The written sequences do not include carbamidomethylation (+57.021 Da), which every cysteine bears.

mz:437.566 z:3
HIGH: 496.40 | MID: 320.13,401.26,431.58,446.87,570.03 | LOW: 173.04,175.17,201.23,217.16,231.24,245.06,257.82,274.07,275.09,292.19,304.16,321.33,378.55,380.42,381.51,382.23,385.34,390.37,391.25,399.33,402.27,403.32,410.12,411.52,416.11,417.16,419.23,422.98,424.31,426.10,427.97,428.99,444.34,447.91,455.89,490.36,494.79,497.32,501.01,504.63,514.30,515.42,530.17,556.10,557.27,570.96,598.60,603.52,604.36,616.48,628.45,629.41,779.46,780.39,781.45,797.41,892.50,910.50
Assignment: DGFVHIQIPER (99%)
PTMs: none | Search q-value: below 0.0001 | Measured neutral mass: 1309.676 Da | Order taken from the database: D1-G2, H5-Q7, E10-R11
Peak identities:
* 173.04 = b2+
* 201.23 = y3++
* 304.16 = y2+
* 320.13 = b3+
* 399.33 = b7++
* 401.26 = y3+
* 402.27 = y3+ 13C
* 419.23 = b4+
* 431.58 = p-H2O+++
* 446.87 = y7++
* 455.89 = b8++
* 496.40 = y8++
* 514.30 = y4+
* 515.42 = y4+ 13C
* 570.03 = y9++
* 797.41 = b7+
* 910.50 = b8+

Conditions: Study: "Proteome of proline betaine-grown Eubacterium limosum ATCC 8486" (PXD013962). The sample originates from Eubacterium limosum. Conditions of this sample: strain: ATCC 8486; material: cells; medium: defined medium with 50 mM proline betaine; treatment: growth substrate proline betaine. Digested with trypsin. The instrument used was Orbitrap Fusion. Expect fragment mass errors of up to 0.5 m/z.